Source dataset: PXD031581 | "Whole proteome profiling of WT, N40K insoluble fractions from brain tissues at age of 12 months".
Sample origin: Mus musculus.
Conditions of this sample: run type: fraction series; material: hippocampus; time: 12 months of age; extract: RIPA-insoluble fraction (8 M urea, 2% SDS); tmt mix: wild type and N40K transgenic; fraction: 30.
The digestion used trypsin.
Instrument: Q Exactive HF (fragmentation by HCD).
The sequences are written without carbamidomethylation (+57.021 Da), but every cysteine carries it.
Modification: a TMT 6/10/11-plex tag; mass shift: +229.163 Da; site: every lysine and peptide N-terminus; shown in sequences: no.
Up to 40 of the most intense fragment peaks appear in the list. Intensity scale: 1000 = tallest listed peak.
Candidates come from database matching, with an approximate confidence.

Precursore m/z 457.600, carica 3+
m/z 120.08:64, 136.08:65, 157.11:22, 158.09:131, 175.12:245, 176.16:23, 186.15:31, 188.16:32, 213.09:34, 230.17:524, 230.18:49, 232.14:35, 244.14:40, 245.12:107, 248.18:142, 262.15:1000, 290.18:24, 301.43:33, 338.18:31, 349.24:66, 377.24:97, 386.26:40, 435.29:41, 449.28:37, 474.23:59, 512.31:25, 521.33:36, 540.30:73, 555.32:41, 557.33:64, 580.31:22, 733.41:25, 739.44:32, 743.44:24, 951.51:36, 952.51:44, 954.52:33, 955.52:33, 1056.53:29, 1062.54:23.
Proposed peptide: FYKPDSR
Probability: 99%
PTMs: only the fixed ones | Backbone bonds with an ion: 5 of 6 | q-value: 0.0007 | Organism: Mus musculus
Assigned peaks:
m/z 120.08: Imm-F
m/z 136.08: Imm-Y
m/z 157.11: y1-H2O
m/z 158.09: y1-NH3
m/z 175.12: y1
m/z 213.09: PD internal
m/z 230.17: cleaved tag
m/z 244.14: y2-H2O
m/z 245.12: y2-NH3
m/z 262.15: y2
m/z 349.24: a1
m/z 377.24: b1
m/z 449.28: b3^2
m/z 474.23: y4
m/z 512.31: a2
m/z 521.33: YK internal
m/z 540.30: b2
m/z 555.32: b5^2
m/z 733.41: YKPD internal